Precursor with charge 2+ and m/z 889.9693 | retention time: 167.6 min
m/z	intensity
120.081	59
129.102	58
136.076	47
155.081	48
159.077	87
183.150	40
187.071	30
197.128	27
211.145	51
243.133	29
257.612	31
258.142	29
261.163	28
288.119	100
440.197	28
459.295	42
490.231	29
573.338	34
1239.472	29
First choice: TGELGPLYDLFNLAQK
Match confidence: 90%
Alternatives: none in contention
Molecular formula: C82H127N19O25; Error: -0.6 ppm; Share of listed intensity explained: 83%; Backbone bonds with an ion: 4 of 15; From protein: Tail-specific protease (C-terminal-processing peptidase) (prc, B4ETI8); Residues: 111-126; Species: Proteus mirabilis
Labelled peaks:
120.081	59	F immonium
129.102	58	y1-H2O
136.076	47	Y immonium
155.081	48	internal-GP
159.077	87	b2
183.150	40	internal-PL-CO
187.071	30	internal-GE
197.128	27	unknown
211.145	51	internal-PL
243.133	29	internal-EL
257.612	31	unknown
258.142	29	y2-NH3
261.163	28	unknown
288.119	100	b3
440.197	28	unknown
459.295	42	y4
490.231	29	internal-DLFN
573.338	34	y5
1239.472	29	unknown

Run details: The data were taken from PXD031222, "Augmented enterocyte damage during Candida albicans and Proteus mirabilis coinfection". Organisms in this study: Candida albicans and Proteus mirabilis HI4320. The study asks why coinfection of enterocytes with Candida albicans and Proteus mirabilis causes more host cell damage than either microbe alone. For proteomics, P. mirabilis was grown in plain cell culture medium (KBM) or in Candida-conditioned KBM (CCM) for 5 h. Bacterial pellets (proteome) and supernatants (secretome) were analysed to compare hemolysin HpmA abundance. The protease used was trypsin. The peptides were measured on Q Exactive HF.